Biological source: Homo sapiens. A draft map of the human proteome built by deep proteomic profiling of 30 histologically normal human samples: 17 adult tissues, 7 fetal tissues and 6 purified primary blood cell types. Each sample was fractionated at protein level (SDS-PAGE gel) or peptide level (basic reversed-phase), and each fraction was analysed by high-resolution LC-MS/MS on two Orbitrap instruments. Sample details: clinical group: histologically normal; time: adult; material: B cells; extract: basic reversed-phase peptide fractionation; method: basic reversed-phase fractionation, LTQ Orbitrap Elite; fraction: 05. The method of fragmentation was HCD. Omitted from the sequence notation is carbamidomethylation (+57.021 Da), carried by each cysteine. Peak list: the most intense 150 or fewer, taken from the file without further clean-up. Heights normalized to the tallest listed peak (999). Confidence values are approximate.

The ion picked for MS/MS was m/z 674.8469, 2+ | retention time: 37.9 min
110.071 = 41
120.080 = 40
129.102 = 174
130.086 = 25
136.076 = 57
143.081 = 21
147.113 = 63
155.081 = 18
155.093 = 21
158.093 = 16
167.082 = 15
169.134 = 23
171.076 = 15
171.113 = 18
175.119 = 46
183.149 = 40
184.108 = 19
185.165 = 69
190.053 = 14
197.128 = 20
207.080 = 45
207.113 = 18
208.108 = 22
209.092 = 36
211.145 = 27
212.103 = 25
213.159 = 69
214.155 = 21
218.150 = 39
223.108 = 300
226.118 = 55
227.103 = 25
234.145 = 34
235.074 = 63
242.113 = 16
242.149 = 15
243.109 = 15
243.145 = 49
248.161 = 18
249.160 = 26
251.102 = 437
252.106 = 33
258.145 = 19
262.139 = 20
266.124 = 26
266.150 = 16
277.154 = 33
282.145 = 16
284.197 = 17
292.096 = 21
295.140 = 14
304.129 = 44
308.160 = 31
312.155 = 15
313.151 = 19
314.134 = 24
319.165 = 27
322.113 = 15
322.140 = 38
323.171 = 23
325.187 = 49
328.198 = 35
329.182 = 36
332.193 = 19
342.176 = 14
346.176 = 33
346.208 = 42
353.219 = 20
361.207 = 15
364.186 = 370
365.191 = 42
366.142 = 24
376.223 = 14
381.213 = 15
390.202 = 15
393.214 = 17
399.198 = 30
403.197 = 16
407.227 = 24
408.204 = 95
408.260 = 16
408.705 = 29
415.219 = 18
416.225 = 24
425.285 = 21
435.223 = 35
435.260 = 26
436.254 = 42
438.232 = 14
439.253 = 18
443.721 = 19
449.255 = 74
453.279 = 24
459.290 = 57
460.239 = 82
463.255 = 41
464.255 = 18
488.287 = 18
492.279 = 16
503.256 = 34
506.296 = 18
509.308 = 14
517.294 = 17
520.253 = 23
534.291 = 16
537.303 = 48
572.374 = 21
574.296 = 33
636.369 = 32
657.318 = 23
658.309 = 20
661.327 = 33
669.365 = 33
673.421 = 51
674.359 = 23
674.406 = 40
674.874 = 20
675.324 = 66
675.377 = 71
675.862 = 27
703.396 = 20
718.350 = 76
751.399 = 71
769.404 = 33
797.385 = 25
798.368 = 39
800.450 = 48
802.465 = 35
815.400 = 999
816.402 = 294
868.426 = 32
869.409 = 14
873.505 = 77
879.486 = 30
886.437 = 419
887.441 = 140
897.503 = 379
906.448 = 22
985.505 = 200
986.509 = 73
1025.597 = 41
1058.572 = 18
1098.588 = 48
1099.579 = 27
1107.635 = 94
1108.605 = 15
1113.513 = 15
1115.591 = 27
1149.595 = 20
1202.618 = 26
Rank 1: SYLVAPGSASGPSR (near certain, 99%)
Formula: C58H93N17O20
Theoretical neutral mass: 1347.6783 Da
Error: +0.7 ppm
Share of listed intensity explained: 56%
Bond coverage: 10 of 13
Protein: WD repeat-containing protein 81 (WDR81, Q562E7)
Protein positions: 1320-1333
Order taken from the database: S1-Y2, G11-S13
Assignments:
| m/z | ion |
|---|---|
| 136.076 | imm Y |
| 155.081 | int(PG) |
| 158.093 | y1-NH3 |
| 171.113 | int(VA) |
| 175.119 | y1 |
| 185.165 | int(LV-CO) |
| 213.159 | int(LV) |
| 223.108 | a2 |
| 226.118 | int(APG) |
| 242.113 | int(PGS) |
| 249.160 | int(YL-CO) |
| 251.102 | b2 |
| 252.106 | b2 M+1 |
| 277.154 | int(YL) |
| 284.197 | int(LVA) |
| 313.151 | int(APGS) |
| 325.187 | int(VAPG) |
| 342.176 | y3-NH3 |
| 346.176 | b3-H2O |
| 364.186 | b3 |
| 365.191 | b3 M+1 |
| 376.223 | int(YLV) |
| 399.198 | y4-NH3 |
| 408.204 | y9²⁺ |
| 408.705 | y9²⁺ M+1 |
| 416.225 | y4 |
| 435.260 | a4 |
| 443.721 | y10²⁺ |
| 463.255 | b4 |
| 464.255 | b4 M+1 |
| 503.256 | y5 |
| 506.296 | a5 |
| 534.291 | b5 |
| 574.296 | y6 |
| 661.327 | y7 |
| 718.350 | y8 |
| 797.385 | y9-H2O |
| 798.368 | y9-NH3 |
| 815.400 | y9 |
| 816.402 | y9 M+1 |
| 868.426 | y10-H2O |
| 869.409 | y10-NH3 |
| 886.437 | y10 |
| 887.441 | y10 M+1 |
| 985.505 | y11 |
| 986.509 | y11 M+1 |
| 1098.588 | y12 |
Further peaks fit a co-eluting peptide: M[Oxidation]SGGQAETLLQAK (2+), giving y1 147.113, y2 218.150, b2 235.074, b3 292.096, y3 346.208, y4 459.290, y5 572.374, y6 673.421, y7 802.465, y8 873.505